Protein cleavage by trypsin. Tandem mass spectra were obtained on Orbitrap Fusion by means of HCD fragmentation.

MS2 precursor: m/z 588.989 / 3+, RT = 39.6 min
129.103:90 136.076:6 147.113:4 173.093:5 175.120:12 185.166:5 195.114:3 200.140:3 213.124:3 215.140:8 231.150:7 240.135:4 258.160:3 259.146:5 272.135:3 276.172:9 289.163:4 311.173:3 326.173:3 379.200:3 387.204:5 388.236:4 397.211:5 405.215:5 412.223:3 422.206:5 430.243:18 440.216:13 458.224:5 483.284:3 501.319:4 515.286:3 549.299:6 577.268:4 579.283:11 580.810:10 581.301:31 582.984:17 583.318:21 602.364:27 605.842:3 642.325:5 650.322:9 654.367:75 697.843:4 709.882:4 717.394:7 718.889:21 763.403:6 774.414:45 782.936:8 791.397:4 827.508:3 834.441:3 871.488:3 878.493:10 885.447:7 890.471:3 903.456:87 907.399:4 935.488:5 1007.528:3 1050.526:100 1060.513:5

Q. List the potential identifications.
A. EAKEPLWIRPDAPSR
Certainty: firm

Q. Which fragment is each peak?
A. 175.120 y1, 430.243 y4, 642.325 y6, 549.299 y9++, 605.842 y10++, 654.367 y11++, 718.889 y12++, 782.936 y13++, 458.224 b4, 709.882 y12-H2O++, 311.173 b3-H2O, 440.216 b4-H2O, 326.173 b6-NH3++, 173.093 a2, 582.984 p-H2O+++, 583.318 p-H2O+++ iso1

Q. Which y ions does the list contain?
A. y1, y4, y6, y9, y10, y11, y12 and y13.

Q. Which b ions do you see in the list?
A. b4.